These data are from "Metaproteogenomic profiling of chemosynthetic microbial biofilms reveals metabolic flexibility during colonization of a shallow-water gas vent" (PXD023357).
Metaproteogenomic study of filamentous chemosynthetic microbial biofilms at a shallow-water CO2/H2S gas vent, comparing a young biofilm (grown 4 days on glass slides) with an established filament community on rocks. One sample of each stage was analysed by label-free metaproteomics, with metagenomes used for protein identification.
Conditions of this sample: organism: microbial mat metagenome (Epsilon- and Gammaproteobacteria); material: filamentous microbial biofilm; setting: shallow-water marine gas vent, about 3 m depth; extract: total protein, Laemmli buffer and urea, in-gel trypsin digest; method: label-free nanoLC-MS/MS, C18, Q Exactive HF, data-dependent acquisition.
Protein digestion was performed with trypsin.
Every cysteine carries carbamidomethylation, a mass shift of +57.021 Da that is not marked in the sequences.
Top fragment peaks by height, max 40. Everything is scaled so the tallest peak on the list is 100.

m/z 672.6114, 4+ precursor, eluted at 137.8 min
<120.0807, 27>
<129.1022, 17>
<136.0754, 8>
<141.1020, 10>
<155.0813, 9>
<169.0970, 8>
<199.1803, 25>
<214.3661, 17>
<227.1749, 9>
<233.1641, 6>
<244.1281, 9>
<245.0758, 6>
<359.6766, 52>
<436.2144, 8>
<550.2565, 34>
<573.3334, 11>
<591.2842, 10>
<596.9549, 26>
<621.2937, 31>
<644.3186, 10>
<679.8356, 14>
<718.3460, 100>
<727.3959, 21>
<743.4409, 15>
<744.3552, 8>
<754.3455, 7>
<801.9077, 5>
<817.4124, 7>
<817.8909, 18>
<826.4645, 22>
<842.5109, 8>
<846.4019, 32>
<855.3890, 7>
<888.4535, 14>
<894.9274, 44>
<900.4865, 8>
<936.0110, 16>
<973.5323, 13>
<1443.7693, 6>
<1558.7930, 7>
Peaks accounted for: 436.2144 y4, 550.2565 y5 +N, 621.2937 y6 +A, 718.3460 y7 +P, 359.6766 y7^2, 817.4124 y8 +V, 888.4535 y9 +A, 727.3959 b7, 826.4645 b8 +V, 973.5323 b9 +F, 1443.7693 b13, 1558.7930 b14 +D, 900.4865 b16^2 +KI, 936.0110 b17^2 +A, 141.1020 internal-PA-CO, 169.0970 internal-PA, 244.1281 internal-DK, 245.0758 internal-DE, 120.0807 imm(F)
Candidate: KIEEGGIVFIDEIDKIAVPANSSSR
Assignment confidence: 90%
Elemental formula: C118H195N31O40 | Precursor mass error: -0.5 ppm | Bond coverage: 11 of 24 | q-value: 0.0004 | Neutral mass: 2686.416 Da | Order taken from the database: K1-I7, I10-I13, K15-I16, S22-R25